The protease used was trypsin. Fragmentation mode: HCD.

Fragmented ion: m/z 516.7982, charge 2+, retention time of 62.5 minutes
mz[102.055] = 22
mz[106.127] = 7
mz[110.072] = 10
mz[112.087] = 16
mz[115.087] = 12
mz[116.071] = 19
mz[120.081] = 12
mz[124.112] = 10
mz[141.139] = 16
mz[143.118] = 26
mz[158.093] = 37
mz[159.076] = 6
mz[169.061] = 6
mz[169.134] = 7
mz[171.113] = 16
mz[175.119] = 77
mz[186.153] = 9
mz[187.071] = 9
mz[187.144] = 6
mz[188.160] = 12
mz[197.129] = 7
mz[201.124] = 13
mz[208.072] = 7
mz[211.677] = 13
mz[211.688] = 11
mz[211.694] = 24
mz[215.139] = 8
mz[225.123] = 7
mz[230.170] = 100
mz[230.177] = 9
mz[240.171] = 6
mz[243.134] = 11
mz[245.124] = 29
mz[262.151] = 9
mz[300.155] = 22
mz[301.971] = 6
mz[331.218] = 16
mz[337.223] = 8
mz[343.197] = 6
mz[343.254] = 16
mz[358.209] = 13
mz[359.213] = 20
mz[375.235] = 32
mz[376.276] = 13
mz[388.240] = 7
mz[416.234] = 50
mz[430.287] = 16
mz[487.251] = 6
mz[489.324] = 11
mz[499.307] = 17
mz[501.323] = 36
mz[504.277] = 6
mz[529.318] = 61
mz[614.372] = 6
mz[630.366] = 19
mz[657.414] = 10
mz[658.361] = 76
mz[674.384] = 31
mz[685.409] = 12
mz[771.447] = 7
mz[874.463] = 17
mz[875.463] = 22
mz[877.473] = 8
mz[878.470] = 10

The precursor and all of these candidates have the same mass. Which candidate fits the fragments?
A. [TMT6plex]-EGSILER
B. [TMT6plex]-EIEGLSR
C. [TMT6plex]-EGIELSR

C. A count of matched b and y ions gives 4 for A, 7 for B and 10 for C.

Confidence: 98%
Fragment annotation: 102.055 [Imm-E], 112.087 [Imm-R-NH3], 143.118 [int(GI-CO)], 158.093 [y1-NH3], 171.113 [int(GI)], 175.119 [y1], 201.124 [int(LS)], 215.139 [int(IE-CO)], 225.123 [int(IE-H2O)], 230.170 [tag ion], 243.134 [int(IE)], 245.124 [y2-NH3], 262.151 [y2], 300.155 [int(GIE)], 331.218 [a1], 358.209 [y3-NH3], 359.213 [b1], 375.235 [y3], 388.240 [a2], 416.234 [b2], 487.251 [y4-NH3], 501.323 [a3], 504.277 [y4], 529.318 [b3], 630.366 [a4], 658.361 [b4], 674.384 [y6], 771.447 [b5]